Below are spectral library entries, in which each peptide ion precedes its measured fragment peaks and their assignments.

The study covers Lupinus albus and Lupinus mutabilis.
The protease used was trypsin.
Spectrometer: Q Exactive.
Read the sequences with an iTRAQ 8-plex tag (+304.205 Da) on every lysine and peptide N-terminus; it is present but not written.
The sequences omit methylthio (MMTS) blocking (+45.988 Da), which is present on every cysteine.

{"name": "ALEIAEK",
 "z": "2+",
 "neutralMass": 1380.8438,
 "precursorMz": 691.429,
 "ms2": [[110.0741, 12], [130.0801, 7], [136.0780, 9], [139.0891, 5], [141.0973, 11], [143.1041, 35], [145.1071, 49], [147.1118, 11], [149.1185, 7], [159.1028, 6], [161.1131, 16], [163.1118, 18], [175.1215, 28], [188.1273, 10], [201.1801, 100], [203.1799, 18], [205.1931, 11], [215.1309, 5], [219.1959, 71], [221.1962, 15], [223.2025, 8], [247.0773, 5], [305.2122, 37, "intact tag"], [344.1822, 6], [376.2525, 32, "b1"], [404.2818, 12], [451.3181, 41, "y1"], [489.3339, 19, "b2"], [501.2808, 19], [580.3637, 11, "y2"], [587.3630, 4], [591.3015, 9], [618.3770, 45, "b3"], [651.3969, 13, "y3"], [668.4034, 97], [681.3920, 23], [731.4614, 29, "b4"], [764.4845, 10, "y4"], [802.4952, 26, "b5"], [828.4305, 7], [882.4500, 7], [893.5215, 8, "y5"], [931.5363, 38, "b6"], [949.5544, 12], [1006.6083, 10, "y6"], [1019.5624, 5], [1031.5962, 13], [1059.6345, 8], [1077.6483, 75], [1161.6598, 9], [1163.6669, 31], [1219.7410, 16], [1235.7435, 19], [1237.7513, 76]]}
Reliability: 95%

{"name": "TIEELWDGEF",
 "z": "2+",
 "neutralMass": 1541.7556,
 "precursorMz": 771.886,
 "ms2": [[102.0575, 28], [127.0631, 3], [130.0641, 27], [132.0834, 5], [136.0784, 6], [139.0888, 2], [141.0848, 11], [143.1053, 6], [145.0925, 14], [147.1116, 4], [159.0921, 79, "imm(W)"], [163.1131, 2], [166.0888, 32, "y1"], [170.0542, 8], [173.0624, 13], [187.0776, 26], [191.0851, 2], [201.1671, 13], [203.1864, 3], [205.1920, 3], [215.1393, 2], [219.1956, 9], [221.1956, 3], [223.2023, 2], [231.1171, 7], [238.0835, 2], [243.1292, 4], [256.0952, 2], [259.0937, 6, "internal EE"], [274.1069, 3], [277.1205, 19, "y2-18"], [285.0896, 12], [296.1047, 2], [302.1037, 12], [305.2115, 7, "intact tag"], [334.1429, 2, "y3-18"], [342.1120, 7], [359.1365, 8, "internal WDG"], [362.2428, 6], [372.1787, 3, "internal IEE"], [388.2484, 13], [406.2604, 18, "b1"], [415.1986, 3, "internal LWD"], [451.3161, 11], [471.1555, 4], [491.3492, 4, "a2"], [501.3335, 7, "b2-18"], [519.3442, 20, "b2"], [538.8013, 6], [624.8226, 3], [630.3666, 4], [648.3870, 29, "b3"], [749.4336, 11, "a4"], [759.4193, 5, "b4-18"], [777.4287, 100, "b4"], [862.5159, 12, "a5"], [872.4991, 10, "b5-18"], [890.5124, 92, "b5"], [1048.5955, 7, "a6"], [1062.5585, 4], [1076.5939, 10, "b6"], [1191.6227, 16, "b7"], [1248.6346, 12, "b8"], [1377.6794, 4, "b9"]]}
Reliability: 99%